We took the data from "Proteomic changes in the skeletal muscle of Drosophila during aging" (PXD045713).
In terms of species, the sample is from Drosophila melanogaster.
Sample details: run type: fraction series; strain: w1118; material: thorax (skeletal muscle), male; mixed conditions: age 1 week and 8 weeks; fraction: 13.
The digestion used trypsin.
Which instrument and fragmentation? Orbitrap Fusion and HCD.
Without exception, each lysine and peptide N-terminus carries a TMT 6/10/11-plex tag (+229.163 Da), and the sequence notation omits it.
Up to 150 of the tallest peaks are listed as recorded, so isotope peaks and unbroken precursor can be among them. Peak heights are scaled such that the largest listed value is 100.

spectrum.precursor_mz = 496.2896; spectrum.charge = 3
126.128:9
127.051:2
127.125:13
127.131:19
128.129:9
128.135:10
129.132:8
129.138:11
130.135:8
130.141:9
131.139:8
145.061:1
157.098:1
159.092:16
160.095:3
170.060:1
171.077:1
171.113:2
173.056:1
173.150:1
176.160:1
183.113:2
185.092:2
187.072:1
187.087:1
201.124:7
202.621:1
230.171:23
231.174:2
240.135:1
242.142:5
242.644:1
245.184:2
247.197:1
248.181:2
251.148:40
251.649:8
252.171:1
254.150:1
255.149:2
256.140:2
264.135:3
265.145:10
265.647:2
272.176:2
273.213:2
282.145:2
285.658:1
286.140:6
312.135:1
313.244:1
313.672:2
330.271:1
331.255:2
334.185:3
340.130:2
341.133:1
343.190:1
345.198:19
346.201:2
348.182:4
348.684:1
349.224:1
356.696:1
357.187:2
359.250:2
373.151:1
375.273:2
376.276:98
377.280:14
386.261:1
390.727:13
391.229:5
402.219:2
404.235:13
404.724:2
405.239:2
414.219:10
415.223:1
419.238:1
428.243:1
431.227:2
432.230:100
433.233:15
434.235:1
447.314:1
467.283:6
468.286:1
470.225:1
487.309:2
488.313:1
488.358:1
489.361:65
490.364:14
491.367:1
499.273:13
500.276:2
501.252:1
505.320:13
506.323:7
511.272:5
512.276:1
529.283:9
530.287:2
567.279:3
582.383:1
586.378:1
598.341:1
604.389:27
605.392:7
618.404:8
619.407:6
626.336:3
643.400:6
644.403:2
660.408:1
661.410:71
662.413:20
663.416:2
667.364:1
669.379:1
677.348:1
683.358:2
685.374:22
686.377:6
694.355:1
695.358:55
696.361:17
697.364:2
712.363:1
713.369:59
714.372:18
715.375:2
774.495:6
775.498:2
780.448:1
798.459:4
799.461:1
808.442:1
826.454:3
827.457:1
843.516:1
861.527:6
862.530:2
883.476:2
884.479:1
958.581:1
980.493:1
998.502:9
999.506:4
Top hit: DSPPSLGDLK (confidence 0.99)
Modifications: only the fixed ones
Elemental formula: C60[13C]8H113N13[15N]2O21
Theoretical neutral mass: 1485.8445 Da
Explained intensity: 79%
Cleavages seen: 9 of 9
Protein: IP12282p (CG13657, Q9VBT4)
Location: 155-164
Neutral mass: 1485.847 Da
Order not fixed by the main ion series: none
Peaks accounted for: 432.230 (b2), 376.276 (y1), 661.410 (y4), 489.361 (y2), 713.369 (b5), 695.358 (b5-H2O), 604.389 (y3), 230.171 (whole tag), 685.374 (a5), 662.413 (y4 isotope), 345.198 (b1), 127.131 (reporter), 714.372 (b5 isotope), 696.361 (b5-H2O isotope), 433.233 (b2 isotope), 377.280 (y1 isotope), 490.364 (y2 isotope), 127.125 (reporter), 404.235 (a2), 129.138 (reporter), 128.135 (reporter), 414.219 (b2-H2O), 128.129 (reporter), 998.502 (b8), 126.128 (reporter), 130.141 (reporter), 529.283 (b3), 131.139 (reporter), 129.132 (reporter), 130.135 (reporter), 605.392 (y3 isotope), 201.124 (internal-SL), 686.377 (a5 isotope), 861.527 (y6), 643.400 (y4-H2O), 286.140 (internal-LGD), 774.495 (y5), 511.272 (b3-H2O), 999.506 (b8 isotope), 798.459 (a6), 264.135 (internal-SPP-H2O), 826.454 (b6), 626.336 (b4), 567.279 (internal-PPSLGD), 715.375 (b5 2nd isotope), 663.416 (y4 2nd isotope), 697.364 (b5-H2O 2nd isotope), 245.184 (y2 2+), 171.113 (internal-LG), 775.498 (y5 isotope), 346.201 (b1 isotope), 862.530 (y6 isotope), 359.250 (y1-NH3), 883.476 (b7), 282.145 (internal-SPP), 530.287 (b3 isotope), 231.174 (whole tag isotope), 185.092 (internal-SP), 644.403 (y4-H2O isotope), 405.239 (a2 isotope), 183.113 (internal-SL-H2O), 586.378 (y3-H2O), 173.056 (internal-GD), 415.223 (b2-H2O isotope), 598.341 (a4), 434.235 (b2 2nd isotope), 808.442 (b6-H2O), 470.225 (internal-PSLGD), 799.461 (a6 isotope), 827.457 (b6 isotope), 843.516 (y6-H2O), 157.098 (internal-SP-CO), 491.367 (y2 2nd isotope), 958.581 (y7), 980.493 (b8-H2O), 884.479 (b7 isotope), 512.276 (b3-H2O isotope), 145.061 (internal-GD-CO)